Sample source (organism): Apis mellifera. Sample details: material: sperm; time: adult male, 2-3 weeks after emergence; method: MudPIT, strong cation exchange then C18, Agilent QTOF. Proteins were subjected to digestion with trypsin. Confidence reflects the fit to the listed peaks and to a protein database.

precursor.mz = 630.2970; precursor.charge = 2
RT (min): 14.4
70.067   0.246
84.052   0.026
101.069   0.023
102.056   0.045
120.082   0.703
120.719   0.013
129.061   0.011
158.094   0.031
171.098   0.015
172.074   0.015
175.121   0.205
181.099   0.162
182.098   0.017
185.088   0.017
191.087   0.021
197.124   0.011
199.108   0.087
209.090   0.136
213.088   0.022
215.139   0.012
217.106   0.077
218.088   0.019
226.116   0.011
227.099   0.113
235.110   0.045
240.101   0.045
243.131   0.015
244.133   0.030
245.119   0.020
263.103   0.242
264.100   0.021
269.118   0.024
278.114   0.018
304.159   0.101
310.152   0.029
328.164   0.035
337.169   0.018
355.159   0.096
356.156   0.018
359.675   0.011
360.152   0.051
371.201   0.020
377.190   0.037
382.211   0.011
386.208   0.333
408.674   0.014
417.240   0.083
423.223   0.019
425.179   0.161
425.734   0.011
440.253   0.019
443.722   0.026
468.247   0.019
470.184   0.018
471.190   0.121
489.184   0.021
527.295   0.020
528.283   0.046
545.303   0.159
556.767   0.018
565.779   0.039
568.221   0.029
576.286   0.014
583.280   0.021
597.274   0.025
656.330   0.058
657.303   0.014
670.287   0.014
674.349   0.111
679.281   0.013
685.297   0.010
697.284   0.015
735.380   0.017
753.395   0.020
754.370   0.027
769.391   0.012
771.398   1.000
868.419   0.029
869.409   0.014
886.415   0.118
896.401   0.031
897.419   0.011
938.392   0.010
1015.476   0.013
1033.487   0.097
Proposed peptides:
  EPFDPEQLER: 99%
Modifications: none
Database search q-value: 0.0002
Protein match: Protein app1-like (LOC113219250, A0A7M7MU02)
Location: 394-403
Neutral mass: 1258.579 Da
Peptide ends: one end was not made by the enzyme
Annotated peaks: 771.398 (y6), 120.082 (imm. F), 386.208 (y6^2), 70.067 (imm. P), 263.103 (FD internal), 175.121 (y1), 545.303 (y4), 209.090 (b2-H2O), 471.190 (b4-H2O), 886.415 (y7), 227.099 (b2), 674.349 (y5), 304.159 (y2), 1033.487 (y8), 355.159 (PEQ internal), 199.108 (a2), 417.240 (y3), 656.330 (y5-H2O), 360.152 (PFD internal), 528.283 (y4-NH3), 235.110 (FD-CO internal), 102.056 (a1), 565.779 (y9^2), 377.190 (y6-H2O^2), 158.094 (y1-NH3), 868.419 (y7-H2O), 568.221 (b5-H2O), 754.370 (y6-NH3), 443.722 (y7^2), 101.069 (imm. Q), 213.088 (DP internal), 489.184 (b4), 527.295 (y4-H2O), 753.395 (y6-H2O), 468.247 (PEQL internal), 470.184 (DPEQ internal), 556.767 (y9-H2O^2), 356.156 (b3-H2O), 185.088 (DP-CO internal), 243.131 (LE internal), 697.284 (b6-H2O), 657.303 (y5-NH3), 869.409 (y7-NH3), 1015.476 (y8-H2O), 215.139 (LE-CO internal), 938.392 (b8-H2O)